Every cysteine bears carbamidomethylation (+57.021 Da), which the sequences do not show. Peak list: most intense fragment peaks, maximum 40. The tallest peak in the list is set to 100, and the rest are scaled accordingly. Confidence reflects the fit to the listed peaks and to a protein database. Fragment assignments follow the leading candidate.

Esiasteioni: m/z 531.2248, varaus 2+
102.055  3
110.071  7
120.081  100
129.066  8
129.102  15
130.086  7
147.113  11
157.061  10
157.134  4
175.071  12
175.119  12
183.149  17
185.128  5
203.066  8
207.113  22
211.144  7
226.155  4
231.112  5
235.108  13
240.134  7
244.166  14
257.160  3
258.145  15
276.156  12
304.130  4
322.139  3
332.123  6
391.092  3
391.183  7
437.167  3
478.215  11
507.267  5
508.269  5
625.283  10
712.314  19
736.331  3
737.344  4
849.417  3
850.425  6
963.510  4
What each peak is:
y1 +K: 147.113
y2 +E: 276.156
y3 +D: 391.183
y4 +S: 478.215
y5 +F: 625.283
y6 +S: 712.314
b2 +N[+0.9840]S: 203.066
b4 +FS: 437.167
y1-H2O: 129.102
y1-NH3: 130.086
y2-H2O: 258.145
b3-H2O: 332.123
a2: 175.071
a3: 322.139
int. SF-CO: 207.113
int. SF: 235.108
immonium E: 102.055
immonium F: 120.081
Assignment: N[+0.9840]SFSFSDEK (prob. 99%)
Modifications: deamidation on N1
Molecular formula: C46H64N10O19
Matched intensity: 67%
Cleavages seen: 7 of 8
Source protein: Regulator of cell cycle RGCC (RGCC, Q9H4X1)
Position in protein: 86-94
Residues the ladder does not order: N1-S2

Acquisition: This sample is of Homo sapiens origin. Sample conditions: clinical group: histologically normal; time: adult; material: platelets; extract: basic reversed-phase peptide fractionation; method: basic reversed-phase fractionation, LTQ Orbitrap Velos; fraction: 25. Protease: trypsin. Fragmentation used: HCD.